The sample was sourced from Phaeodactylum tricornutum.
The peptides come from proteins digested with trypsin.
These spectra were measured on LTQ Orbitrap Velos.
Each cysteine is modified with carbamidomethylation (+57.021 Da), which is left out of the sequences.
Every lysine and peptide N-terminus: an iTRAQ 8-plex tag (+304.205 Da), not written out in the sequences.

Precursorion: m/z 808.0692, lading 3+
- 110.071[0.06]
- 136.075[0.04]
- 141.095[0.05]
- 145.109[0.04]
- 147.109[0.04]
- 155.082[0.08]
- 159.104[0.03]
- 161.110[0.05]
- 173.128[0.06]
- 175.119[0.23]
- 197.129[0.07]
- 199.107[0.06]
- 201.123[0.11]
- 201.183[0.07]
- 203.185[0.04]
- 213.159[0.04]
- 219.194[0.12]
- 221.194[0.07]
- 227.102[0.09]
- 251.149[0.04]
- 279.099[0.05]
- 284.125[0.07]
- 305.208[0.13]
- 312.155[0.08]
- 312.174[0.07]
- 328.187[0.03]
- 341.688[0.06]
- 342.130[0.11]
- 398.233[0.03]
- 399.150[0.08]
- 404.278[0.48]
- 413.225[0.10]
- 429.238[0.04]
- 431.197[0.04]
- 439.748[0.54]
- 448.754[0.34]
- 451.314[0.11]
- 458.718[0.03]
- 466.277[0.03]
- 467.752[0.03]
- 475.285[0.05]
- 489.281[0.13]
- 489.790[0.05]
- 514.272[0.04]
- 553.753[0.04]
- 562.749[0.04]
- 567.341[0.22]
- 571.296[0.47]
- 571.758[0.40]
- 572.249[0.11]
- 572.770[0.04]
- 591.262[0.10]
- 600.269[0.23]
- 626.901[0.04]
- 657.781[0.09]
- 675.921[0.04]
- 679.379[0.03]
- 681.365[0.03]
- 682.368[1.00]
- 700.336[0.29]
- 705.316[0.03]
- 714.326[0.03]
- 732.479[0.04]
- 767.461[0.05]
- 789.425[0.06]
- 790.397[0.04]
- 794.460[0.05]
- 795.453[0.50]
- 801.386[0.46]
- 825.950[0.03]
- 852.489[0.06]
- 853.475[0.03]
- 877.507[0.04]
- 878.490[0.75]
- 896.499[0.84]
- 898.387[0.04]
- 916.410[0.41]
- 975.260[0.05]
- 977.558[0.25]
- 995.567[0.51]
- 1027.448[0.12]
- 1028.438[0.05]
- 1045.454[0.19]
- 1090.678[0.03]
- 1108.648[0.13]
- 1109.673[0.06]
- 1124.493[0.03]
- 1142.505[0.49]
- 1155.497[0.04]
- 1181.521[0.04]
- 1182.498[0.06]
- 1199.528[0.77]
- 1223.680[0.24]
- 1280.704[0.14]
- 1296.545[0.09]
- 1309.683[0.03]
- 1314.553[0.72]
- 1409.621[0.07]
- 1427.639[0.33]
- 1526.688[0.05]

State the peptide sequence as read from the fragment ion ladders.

The neutral mass calculated from the precursor m/z 808.0692 and charge 3+ is 2421.186 Da.

y-ion series, C-terminus onward, starting at 19.018 (water plus a proton):
y1 175.119: +156.101 = R
y2 312.174: +137.055 = H
y3 413.225: +101.051 = T
y4 514.272: +101.047 = T
y5 571.296: +57.024 = G
y6 700.336: +129.040 = E
y7 801.386: +101.050 = T
y8 916.410: +115.024 = D
y9 1045.454: +129.044 = E
y10 1142.505: +97.051 = P
y11 1199.528: +57.023 = G
y12 1314.553: +115.025 = D
y13 1427.639: +113.086 = L/I
y14 1526.688: +99.049 = V
Difference between MH+ and the last y ion: 895.51 = residues not identified by this step

Here is the b series, read from the N-terminus and starting from a proton (1.007):
b1 404.278: +403.271 = V with the terminal +304.21
b2 567.341: +163.063 = Y
b3 682.368: +115.027 = D
b4 795.453: +113.085 = L/I
b5 896.499: +101.046 = T
b6 995.567: +99.068 = V
b7 1108.648: +113.081 = L/I
b8 1223.680: +115.032 = D
b9 1280.704: +57.024 = G

The sequence assigned to this spectrum is VYDITVLDGPEDTEGTTHR, and its computed mass is 2421.197 Da. The ladders do not distinguish L from I.

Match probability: 99%
Peaks accounted for:
- b3, 682.368
- b5, 896.499
- y11, 1199.528
- b5-18, 878.490
- y12, 1314.553
- b6, 995.567
- b4, 795.453
- y10, 1142.505
- b1, 404.278
- y5, 571.296
- y7, 801.386
- y8, 916.410
- y10^2, 571.758
- y13, 1427.639
- y6, 700.336
- b6-18, 977.558
- b8, 1223.680
- y1, 175.119
- y11^2, 600.269
- b2, 567.341
- y9, 1045.454
- b9, 1280.704
- b7, 1108.648
- y9-18, 1027.448
- int PED, 342.130
- int TV, 201.123
- y11-18^2, 591.262
- y3, 413.225
- y12-18, 1296.545
- y12^2, 657.781
- int PE, 227.102
- int GP, 155.082
- int DGPE, 399.150
- y13-18, 1409.621
- int GPE, 284.125
- y2, 312.174
- y11-17, 1182.498
- int TV-28, 173.128
- int PE-28, 199.107
- imm. H, 110.071
- a4, 767.461
- int YD, 279.099
- y14, 1526.688
- y9-17, 1028.438
- y11-18, 1181.521
- y4, 514.272
- imm. Y, 136.075
- y10-18^2, 562.749
- int VL, 213.159
- y8-18, 898.387
- y13^2, 714.326
- y10-18, 1124.493
- y13-18^2, 705.316
- int VLD, 328.187